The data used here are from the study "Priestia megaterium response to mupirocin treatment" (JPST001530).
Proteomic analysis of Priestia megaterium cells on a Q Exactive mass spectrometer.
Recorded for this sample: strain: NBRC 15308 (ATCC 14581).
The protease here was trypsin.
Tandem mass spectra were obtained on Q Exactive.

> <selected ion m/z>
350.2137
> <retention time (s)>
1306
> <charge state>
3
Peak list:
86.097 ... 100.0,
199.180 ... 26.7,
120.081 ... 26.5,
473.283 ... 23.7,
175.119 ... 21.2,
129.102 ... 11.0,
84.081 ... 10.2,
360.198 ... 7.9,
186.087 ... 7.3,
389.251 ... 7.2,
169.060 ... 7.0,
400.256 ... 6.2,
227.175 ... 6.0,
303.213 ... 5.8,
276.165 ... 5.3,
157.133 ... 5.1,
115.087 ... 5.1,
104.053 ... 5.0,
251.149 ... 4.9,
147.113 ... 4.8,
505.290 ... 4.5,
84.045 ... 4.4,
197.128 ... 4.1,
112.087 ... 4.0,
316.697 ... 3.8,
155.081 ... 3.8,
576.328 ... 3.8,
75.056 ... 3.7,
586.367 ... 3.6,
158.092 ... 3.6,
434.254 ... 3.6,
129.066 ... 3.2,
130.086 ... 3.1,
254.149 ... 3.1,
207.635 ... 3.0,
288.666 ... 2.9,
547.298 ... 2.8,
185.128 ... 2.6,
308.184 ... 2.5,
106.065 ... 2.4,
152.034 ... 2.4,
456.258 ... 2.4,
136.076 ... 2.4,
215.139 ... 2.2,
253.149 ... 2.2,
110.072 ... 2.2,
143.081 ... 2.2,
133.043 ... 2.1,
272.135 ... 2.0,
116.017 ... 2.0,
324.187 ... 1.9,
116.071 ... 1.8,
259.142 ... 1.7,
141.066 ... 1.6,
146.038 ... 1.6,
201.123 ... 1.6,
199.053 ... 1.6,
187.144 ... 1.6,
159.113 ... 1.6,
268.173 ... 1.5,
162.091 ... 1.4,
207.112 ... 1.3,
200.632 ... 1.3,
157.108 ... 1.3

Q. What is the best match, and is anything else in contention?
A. RKFDILTR
ID confidence: 0.95
Not ruled out: nothing close

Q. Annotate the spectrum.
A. 86.10 -> immonium L/I, 199.18 -> int IL-CO, 120.08 -> immonium F, 175.12 -> y1, 84.08 -> immonium K-NH3, 389.25 -> y3, 227.18 -> int IL, 276.17 -> y2, 197.13 -> int LT-H2O, 112.09 -> immonium R-NH3, 158.09 -> y1-NH3, 207.64 -> b3-H2O 2+, 547.30 -> b4, 215.14 -> int LT, 259.14 -> y2-NH3, 187.14 -> int LT-CO, 268.17 -> b2-NH3, 157.11 -> y1-H2O